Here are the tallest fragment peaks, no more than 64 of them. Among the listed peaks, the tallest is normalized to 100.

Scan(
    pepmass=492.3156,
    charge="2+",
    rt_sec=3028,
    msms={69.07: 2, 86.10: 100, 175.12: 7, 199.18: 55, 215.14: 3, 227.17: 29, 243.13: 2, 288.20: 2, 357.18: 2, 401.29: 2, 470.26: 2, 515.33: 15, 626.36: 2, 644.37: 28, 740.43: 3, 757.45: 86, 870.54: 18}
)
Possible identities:
#1 ILLENLLR, 99%
Mods: none; Formula: C45H82N12O12; Calculated mass: 982.6175 Da; Mass error: -0.9 ppm; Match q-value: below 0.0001; From protein: Aconitate hydratase A (RAM_25225, A0A9R0NZK6); Position in protein: 43-50; Organism: Amycolatopsis mediterranei
Peak labels:
  86.10 imm. L/I
  757.45 y6
  199.18 a2
  227.17 b2
  644.37 y5
  870.54 y7
  515.33 y4
  175.12 y1
  215.14 int(LE-CO)
  740.43 y6-NH3
  288.20 y2
  357.18 int(LEN)
  470.26 int(LLEN)
  243.13 int(LE)
  401.29 y3
  626.36 y5-H2O

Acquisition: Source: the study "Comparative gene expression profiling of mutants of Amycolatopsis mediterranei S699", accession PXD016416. Species sampled: Amycolatopsis mediterranei S699. Sample details: material: cells. Cleavage enzyme: trypsin. Source instrument: Q Exactive.